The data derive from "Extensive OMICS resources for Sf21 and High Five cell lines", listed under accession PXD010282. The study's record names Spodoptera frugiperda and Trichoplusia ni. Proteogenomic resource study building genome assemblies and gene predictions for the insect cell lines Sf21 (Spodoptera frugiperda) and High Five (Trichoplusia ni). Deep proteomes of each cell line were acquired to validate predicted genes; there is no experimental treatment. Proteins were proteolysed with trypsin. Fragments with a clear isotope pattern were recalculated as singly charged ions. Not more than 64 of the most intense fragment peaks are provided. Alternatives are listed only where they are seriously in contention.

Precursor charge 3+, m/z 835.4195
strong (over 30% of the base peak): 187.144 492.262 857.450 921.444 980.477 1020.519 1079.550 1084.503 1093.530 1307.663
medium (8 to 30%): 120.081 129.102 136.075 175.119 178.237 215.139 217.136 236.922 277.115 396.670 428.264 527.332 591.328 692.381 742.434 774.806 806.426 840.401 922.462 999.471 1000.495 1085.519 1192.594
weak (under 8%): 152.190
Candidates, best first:
#1 TITSGPHSAQVLDIYDNTVGM[Oxidation]LR [confident, 99%]
Theoretical neutral mass: 2503.2377 Da | Mass error: -0.4 ppm | Share of listed intensity explained: 65% | Bond coverage: 11 of 22 | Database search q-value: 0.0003 | Protein's organism: Trichoplusia ni | Observed mass: 2503.237 Da
Assigned peaks: Imm-Y 136.075; y1+ 175.119; a2+ 187.144; b2+ 215.139; y4-CH4SO+ 428.264; y4+ 492.262; y5-CH4SO+ 527.332; y5+ 591.328; y6+ 692.381; y7+ 806.426; y8-CH4SO+ 857.450; y8+ 921.444; b10+ 980.477; b11+ 1079.550; y9+ 1084.503; b13+ 1307.663